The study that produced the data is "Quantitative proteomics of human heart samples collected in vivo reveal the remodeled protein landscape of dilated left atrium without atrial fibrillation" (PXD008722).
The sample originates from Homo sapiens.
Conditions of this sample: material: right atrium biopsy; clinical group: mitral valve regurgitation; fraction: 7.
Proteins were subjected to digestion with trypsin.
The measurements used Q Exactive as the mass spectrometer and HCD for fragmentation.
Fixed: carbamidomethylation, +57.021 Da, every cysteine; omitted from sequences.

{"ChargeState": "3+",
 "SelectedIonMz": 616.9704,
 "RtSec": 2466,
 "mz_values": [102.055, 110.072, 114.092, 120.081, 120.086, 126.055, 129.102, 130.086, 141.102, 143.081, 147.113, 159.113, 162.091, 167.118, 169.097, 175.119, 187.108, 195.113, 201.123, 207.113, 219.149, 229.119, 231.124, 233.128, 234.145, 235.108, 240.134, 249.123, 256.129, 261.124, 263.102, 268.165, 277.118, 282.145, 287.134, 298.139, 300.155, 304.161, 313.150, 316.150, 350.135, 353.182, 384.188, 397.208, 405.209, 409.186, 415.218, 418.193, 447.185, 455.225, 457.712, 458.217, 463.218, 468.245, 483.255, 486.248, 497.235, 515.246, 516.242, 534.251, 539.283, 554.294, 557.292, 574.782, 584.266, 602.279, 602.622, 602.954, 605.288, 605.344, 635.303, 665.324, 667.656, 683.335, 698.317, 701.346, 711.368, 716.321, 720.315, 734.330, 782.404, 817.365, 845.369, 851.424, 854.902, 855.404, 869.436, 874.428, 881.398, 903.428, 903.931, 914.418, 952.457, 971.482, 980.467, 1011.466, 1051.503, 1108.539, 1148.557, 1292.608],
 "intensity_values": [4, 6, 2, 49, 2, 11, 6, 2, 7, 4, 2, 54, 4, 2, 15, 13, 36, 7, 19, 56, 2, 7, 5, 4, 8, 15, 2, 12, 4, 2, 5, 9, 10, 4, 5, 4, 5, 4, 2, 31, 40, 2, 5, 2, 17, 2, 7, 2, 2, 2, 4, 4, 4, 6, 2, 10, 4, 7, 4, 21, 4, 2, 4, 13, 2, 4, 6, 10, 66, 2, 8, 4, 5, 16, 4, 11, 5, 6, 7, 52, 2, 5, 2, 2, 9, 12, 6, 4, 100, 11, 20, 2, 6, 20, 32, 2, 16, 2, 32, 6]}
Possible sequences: {"SVEVAAGSPAVFEAETER": "secure, 99%"}
Bond coverage: 14 of 17; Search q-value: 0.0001; Protein's organism: Homo sapiens; Residues whose order the peaks leave open: S1-V2, G7-S8
Peak labels: imm E (102.055), imm F (120.081), internal-AA (143.081), a2 (159.113), b2-H2O (169.097), y1 (175.119), b2 (187.108), internal-VE-CO (201.123), internal-VE (229.119), internal-FE-CO (249.123), internal-SPA (256.129), internal-PAV (268.165), internal-FE (277.118), internal-EVA-H2O (282.145), y2-NH3 (287.134), b3-H2O (298.139), internal-EVA (300.155), y2 (304.161), internal-AGSP (313.150), b3 (316.150), b4-H2O (397.208), y3 (405.209), b4 (415.218), b5-H2O (468.245), y4-H2O (516.242), y4 (534.251), b6-H2O (539.283), b6 (557.292), y10++ (574.782), y5 (605.288), b8-H2O (683.335), b8 (701.346), y6-H2O (716.321), y6 (734.330), b10-H2O (851.424), b10 (869.436), y7 (881.398), y8 (980.467), y9 (1051.503), y10 (1148.557), y12 (1292.608)
Looks chimeric with: SFDIPPPPMDEKHPYYNSISK/4 at m/z 616.30, with y1 (147.113), y2 (234.145), b2 (235.108), b3 (350.135), b4 (463.218), y6 (711.368), y7 (874.428), y8 (971.482), y9 (1108.539)